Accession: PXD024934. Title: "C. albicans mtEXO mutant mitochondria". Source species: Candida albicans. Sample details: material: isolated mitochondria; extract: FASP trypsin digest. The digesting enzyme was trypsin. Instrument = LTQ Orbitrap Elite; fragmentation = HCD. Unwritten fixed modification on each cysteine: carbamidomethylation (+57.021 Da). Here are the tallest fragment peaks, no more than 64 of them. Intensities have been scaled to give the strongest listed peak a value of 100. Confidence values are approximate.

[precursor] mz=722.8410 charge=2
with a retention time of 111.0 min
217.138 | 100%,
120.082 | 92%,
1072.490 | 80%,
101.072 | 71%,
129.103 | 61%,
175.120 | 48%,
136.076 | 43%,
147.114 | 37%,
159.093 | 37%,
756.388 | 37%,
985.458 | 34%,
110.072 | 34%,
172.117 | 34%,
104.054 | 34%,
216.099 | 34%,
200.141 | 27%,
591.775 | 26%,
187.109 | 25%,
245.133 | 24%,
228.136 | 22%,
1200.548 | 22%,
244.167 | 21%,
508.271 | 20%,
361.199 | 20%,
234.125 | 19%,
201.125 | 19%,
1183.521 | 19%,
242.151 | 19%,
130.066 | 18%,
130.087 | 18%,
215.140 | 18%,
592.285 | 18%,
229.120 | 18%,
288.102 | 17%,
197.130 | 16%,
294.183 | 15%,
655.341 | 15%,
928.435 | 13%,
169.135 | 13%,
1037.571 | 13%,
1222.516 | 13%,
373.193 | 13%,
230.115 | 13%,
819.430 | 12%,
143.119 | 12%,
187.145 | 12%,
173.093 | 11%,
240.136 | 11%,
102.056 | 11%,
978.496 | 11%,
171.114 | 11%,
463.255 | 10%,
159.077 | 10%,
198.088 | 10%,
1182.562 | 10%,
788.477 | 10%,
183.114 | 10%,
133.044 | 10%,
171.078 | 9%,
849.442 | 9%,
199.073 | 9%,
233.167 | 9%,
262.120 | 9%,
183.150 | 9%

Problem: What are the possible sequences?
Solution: MLQSGGDTFFWR, confident

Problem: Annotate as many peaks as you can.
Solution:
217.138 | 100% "a2",
120.082 | 92% "Imm-F",
1072.490 | 80% "y9",
101.072 | 71% "Imm-Q",
129.103 | 61% "unassigned",
175.120 | 48% "y1",
136.076 | 43% "unassigned",
147.114 | 37% "unassigned",
159.093 | 37% "Imm-W",
756.388 | 37% "y5",
985.458 | 34% "y8",
110.072 | 34% "unassigned",
172.117 | 34% "unassigned",
104.054 | 34% "Imm-M",
216.099 | 34% "internal-QS",
200.141 | 27% "unassigned",
591.775 | 26% "y10-H2O++",
187.109 | 25% "unassigned",
245.133 | 24% "b2",
228.136 | 22% "unassigned",
1200.548 | 22% "y10",
244.167 | 21% "unassigned",
508.271 | 20% "y3",
361.199 | 20% "y2",
234.125 | 19% "unassigned",
201.125 | 19% "unassigned",
1183.521 | 19% "y10-NH3",
242.151 | 19% "internal-LQ",
130.066 | 18% "unassigned",
130.087 | 18% "unassigned",
215.140 | 18% "unassigned",
592.285 | 18% "unassigned",
229.120 | 18% "unassigned",
288.102 | 17% "unassigned",
197.130 | 16% "unassigned",
294.183 | 15% "unassigned",
655.341 | 15% "y4",
928.435 | 13% "y7",
169.135 | 13% "unassigned",
1037.571 | 13% "unassigned",
1222.516 | 13% "unassigned",
373.193 | 13% "b3",
230.115 | 13% "unassigned",
819.430 | 12% "unassigned",
143.119 | 12% "unassigned",
187.145 | 12% "unassigned",
173.093 | 11% "unassigned",
240.136 | 11% "unassigned",
102.056 | 11% "unassigned",
978.496 | 11% "unassigned",
171.114 | 11% "unassigned",
463.255 | 10% "unassigned",
159.077 | 10% "unassigned",
198.088 | 10% "internal-QS-H2O",
1182.562 | 10% "unassigned",
788.477 | 10% "unassigned",
183.114 | 10% "unassigned",
133.044 | 10% "unassigned",
171.078 | 9% "unassigned",
849.442 | 9% "unassigned",
199.073 | 9% "unassigned",
233.167 | 9% "unassigned",
262.120 | 9% "unassigned",
183.150 | 9% "unassigned"

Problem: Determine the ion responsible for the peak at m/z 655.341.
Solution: You are looking at y4 at m/z 655.341, which corresponds to the last 4 residues (FFWR), charge 1+.

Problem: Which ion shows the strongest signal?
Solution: The ion a2 gives the peak at m/z 217.138; it corresponds to the first 2 residues (ML), charge 1+, minus CO.

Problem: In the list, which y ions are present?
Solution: y1, y2, y3, y4, y5, y7, y8, y9 and y10.

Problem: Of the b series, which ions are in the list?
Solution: b2 and b3.